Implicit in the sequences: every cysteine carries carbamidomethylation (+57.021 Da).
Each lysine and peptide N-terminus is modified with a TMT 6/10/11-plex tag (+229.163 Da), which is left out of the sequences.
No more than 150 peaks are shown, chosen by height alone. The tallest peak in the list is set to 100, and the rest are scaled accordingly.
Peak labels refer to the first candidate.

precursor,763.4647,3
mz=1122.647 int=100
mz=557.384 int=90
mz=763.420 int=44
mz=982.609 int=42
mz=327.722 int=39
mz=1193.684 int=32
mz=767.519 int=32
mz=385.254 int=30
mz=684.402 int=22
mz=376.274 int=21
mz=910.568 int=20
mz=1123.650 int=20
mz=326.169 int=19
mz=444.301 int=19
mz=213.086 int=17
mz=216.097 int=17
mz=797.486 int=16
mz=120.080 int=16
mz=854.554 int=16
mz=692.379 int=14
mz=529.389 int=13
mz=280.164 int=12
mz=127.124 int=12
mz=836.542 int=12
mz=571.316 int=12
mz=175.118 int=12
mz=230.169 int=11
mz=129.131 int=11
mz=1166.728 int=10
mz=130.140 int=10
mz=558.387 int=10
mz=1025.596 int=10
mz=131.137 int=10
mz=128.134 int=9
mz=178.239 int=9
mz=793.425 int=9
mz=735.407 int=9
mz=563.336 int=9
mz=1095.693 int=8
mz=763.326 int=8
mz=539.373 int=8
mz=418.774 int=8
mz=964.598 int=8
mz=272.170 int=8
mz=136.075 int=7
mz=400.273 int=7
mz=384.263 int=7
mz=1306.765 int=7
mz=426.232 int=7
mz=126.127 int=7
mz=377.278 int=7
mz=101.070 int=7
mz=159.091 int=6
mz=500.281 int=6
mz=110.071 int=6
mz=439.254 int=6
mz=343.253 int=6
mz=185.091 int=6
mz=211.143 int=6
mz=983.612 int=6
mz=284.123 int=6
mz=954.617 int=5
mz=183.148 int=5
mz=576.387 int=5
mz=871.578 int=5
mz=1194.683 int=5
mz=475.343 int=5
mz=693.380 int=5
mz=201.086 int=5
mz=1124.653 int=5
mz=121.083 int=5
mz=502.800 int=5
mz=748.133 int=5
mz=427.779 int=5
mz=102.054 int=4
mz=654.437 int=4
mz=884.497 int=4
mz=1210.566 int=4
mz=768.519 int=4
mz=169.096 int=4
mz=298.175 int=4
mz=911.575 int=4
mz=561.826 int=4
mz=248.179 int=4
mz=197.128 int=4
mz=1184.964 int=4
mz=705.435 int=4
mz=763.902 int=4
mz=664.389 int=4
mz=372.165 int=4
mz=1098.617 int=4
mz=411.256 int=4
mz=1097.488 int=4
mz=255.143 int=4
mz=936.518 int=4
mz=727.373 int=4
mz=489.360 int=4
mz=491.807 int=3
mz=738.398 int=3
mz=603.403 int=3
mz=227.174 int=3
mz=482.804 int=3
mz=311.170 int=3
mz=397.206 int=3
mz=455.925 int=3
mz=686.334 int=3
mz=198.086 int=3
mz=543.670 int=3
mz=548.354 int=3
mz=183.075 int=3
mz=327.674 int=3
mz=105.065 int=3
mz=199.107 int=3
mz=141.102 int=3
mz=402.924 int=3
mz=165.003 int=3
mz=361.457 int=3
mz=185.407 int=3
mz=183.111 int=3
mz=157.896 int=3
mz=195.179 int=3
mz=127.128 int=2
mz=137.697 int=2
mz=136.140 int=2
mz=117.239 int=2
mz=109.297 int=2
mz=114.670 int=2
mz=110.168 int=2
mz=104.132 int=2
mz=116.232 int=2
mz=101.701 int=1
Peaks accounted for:
y1	175.118
y2	272.170
y3	385.254
y4	500.281
y5	571.316
y6	684.402
y7	797.486
y8	910.568
y9	1025.596
y10	1122.647
y10^2	561.826
y11	1193.684
y12	1306.765
b1	343.253
b2	444.301
b3	557.384
b4	654.437
b5	767.519
b6	854.554
b7	982.609
b8	1095.693
b9	1166.728
y2-NH3	255.143
b3-H2O	539.373
b6-H2O	836.542
b7-H2O	964.598
a3	529.389
a7	954.617
internal AP-CO	141.102
internal AP	169.096
internal IP-CO	183.148
internal PD-CO	185.091
internal SQ-H2O	198.086
internal IP	211.143
internal PD	213.086
internal SQ	216.097
internal LI	227.174
internal PIS-H2O	280.164
internal APD	284.123
internal PIS	298.175
internal PDL	326.169
internal IAPD	397.206
internal IPIS	411.256
internal PISQ	426.232
internal PDLI	439.254
imm Q	101.070
tag ion	230.169
tag reporter	126.127
tag reporter	127.124
tag reporter	127.128
tag reporter	128.134
tag reporter	129.131
tag reporter	130.140
tag reporter	131.137
b3 13C	558.387
b5 13C	768.519
y8 13C	911.575
b7 13C	983.612
y10 13C	1123.650
y10 13C2	1124.653
y11 13C	1194.683
Candidate: LTIPISQIAPDLILADLPR (0.99)
Monoisotopic mass: 2287.3718 Da
Precursor error: +0.2 ppm
Backbone bonds with an ion: 18 of 18
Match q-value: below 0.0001
Protein: non-specific serine/threonine protein kinase (LRRK2, A0ABI7Z8W9)
Taxon: Felis catus
Residues whose order the peaks leave open: none

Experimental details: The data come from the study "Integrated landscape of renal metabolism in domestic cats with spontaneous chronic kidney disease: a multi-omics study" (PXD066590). Sample from Felis catus. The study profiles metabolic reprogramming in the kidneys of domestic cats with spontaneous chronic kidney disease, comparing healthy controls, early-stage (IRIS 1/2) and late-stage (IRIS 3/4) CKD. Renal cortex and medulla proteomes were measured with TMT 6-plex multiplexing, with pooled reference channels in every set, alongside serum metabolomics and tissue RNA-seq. Recorded for this sample: material: kidney cortex. Digestion enzyme: trypsin. The experiment used Orbitrap Fusion Lumos as its mass spectrometer.